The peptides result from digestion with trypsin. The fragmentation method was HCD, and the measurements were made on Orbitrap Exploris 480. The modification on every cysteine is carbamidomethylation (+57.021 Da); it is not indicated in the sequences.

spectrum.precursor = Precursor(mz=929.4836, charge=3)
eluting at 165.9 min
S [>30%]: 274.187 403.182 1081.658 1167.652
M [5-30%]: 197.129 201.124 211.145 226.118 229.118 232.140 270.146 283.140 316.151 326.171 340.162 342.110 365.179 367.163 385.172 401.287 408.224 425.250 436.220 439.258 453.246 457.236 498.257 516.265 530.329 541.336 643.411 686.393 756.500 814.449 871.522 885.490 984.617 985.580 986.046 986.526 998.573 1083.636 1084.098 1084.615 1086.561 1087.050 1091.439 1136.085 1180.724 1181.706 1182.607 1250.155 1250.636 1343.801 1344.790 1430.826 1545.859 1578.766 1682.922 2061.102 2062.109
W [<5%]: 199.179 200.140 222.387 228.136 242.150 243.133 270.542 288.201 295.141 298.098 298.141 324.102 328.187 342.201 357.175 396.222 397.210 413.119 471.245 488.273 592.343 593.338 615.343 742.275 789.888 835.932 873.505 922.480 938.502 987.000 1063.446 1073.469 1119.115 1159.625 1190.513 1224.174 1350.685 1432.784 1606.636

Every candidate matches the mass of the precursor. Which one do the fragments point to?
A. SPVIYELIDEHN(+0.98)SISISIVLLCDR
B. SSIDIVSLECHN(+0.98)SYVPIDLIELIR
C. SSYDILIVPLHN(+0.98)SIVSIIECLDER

B = SSIDIVSLECHN(+0.98)SYVPIDLIELIR.

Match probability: 99%
Identified fragments: b3-18 = 270.146, y2 = 288.201, int SID-18 = 298.141, int SID = 316.151, int PID = 326.171, int DIV = 328.187, int IDI = 342.201, b4-18 = 385.172, y3 = 401.287, b4 = 403.182, int PIDL = 439.258, int DLIE = 471.245, a5 = 488.273, b5-18 = 498.257, b5 = 516.265, y4 = 530.329, y9^2+ = 541.336, b6 = 615.343, y5 = 643.411, y6 = 756.500, y7 = 871.522, y8 = 984.617, y9 = 1081.658, y18^2+ = 1086.561, y19^2+ = 1136.085, y10 = 1180.724, y21^2+ = 1250.155, y11 = 1343.801, y12 = 1430.826, y13 = 1545.859, y14 = 1682.922